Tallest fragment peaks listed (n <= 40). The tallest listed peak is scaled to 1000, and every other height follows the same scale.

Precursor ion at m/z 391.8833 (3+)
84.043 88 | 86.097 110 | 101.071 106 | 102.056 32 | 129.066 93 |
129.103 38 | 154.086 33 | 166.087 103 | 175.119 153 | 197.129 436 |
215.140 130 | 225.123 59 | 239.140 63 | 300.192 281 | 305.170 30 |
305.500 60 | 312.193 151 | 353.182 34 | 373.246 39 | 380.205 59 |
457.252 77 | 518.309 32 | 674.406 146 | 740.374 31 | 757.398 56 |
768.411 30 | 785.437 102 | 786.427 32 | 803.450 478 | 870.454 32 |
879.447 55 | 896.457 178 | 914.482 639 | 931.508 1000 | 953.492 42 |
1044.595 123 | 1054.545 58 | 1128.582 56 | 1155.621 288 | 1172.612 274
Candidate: EIQERTNKR
Certainty: confident
Chemical formula: C47H84N18O17
Calculated mass: 1172.6262 Da
Share of listed intensity explained: 56%
Cleavages seen: 6 of 8
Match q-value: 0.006
Protein match: Uncharacterized protein NKAPD1 (NKAPD1, Q6ZUT1)
Precursor neutral mass: 1172.628 Da
Residues whose order the peaks leave open: T6-K8
Interpreted peaks: y1 at 175.119, y4 at 518.309, y5 at 674.406, y6 at 803.450, y7 at 931.508, y8 at 1044.595, y6-H2O at 785.437, y6-NH3 at 786.427, y7-NH3 at 914.482, y7-H2O(2+) at 457.252, b2-H2O at 225.123, b3-H2O at 353.182, a1 at 102.056, a2 at 215.140, immonium L/I at 86.097, immonium Q at 101.071

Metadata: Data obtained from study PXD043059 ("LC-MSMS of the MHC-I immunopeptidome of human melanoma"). The sample under study is from Homo sapiens. No protease step here; the peptides were measured undigested. The instrument used was orbitrap.